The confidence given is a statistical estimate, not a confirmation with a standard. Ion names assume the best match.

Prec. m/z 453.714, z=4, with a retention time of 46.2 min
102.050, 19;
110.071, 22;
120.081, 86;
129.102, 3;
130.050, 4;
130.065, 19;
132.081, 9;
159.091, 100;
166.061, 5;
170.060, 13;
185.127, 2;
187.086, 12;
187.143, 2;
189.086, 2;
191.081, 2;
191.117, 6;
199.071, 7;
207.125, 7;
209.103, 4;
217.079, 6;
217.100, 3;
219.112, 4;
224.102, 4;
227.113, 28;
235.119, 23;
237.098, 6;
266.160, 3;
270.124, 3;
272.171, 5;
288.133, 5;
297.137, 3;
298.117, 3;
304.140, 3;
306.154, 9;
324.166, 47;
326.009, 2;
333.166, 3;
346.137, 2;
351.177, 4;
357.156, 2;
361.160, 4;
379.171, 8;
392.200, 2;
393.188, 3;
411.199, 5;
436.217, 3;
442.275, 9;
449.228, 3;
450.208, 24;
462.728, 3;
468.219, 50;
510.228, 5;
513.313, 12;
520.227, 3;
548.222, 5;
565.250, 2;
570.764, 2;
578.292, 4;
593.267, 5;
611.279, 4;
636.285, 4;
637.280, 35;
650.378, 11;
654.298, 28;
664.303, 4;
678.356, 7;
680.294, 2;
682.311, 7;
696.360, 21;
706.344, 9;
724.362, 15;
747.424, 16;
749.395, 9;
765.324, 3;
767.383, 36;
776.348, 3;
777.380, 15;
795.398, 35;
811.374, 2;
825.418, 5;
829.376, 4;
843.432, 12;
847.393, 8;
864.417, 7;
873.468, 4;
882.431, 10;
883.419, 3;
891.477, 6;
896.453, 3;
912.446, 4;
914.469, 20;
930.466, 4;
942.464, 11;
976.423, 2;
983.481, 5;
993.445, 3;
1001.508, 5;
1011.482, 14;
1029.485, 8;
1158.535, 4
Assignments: {"y2+": 227.113, "y3+": 324.166, "y4+": 411.199, "y5+": 468.219, "y6+": 654.298, "b2+": 266.160, "b4+": 510.228, "b5+": 611.279, "b6+": 724.362, "b7+": 795.398, "b8+": 942.464, "b9+": 1029.485, "b10+": 1158.535, "y2-H2O+": 209.103, "y3-H2O+": 306.154, "y4-H2O+": 393.188, "y5-H2O+": 450.208, "y6-H2O+": 636.285, "y7-H2O+": 765.324, "y15-NH3++": 829.376, "b5-H2O+": 593.267, "b5-H2O++": 297.137, "b6-H2O+": 706.344, "b7-H2O+": 777.380, "b8-H2O++": 462.728, "b9-H2O+": 1011.482, "b10-H2O++": 570.764, "b11-NH3++": 664.303, "a8+": 914.469, "a9+": 1001.508, "LA internal": 185.127, "DT-CO internal": 189.086, "AF-CO internal": 191.117, "DT-H2O internal": 199.071, "PH-CO internal": 207.125, "DT internal": 217.079, "AF internal": 219.112, "PH internal": 235.119, "GSPH internal": 379.171, "imm(H)": 110.071, "imm(F)": 120.081, "imm(W)": 159.091}
Putative peptide: HKEDTLAFSEWGSPHA
Conf.: very strong, 99%
PTMs: none | Source protein: Pancreatic polypeptide prohormone (PPY, P01298) | Position in protein: 69-84 | Species: Homo sapiens | Precursor neutral mass: 1810.827 Da | Residues whose order the peaks leave open: H1-K2, E3-D4, H15-A16

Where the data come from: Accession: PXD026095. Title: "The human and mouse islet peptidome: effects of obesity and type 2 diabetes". Organisms in this study: Homo sapiens and Mus musculus. The spectra come from peptides that were not subjected to protease digestion. These spectra were measured on Q Exactive.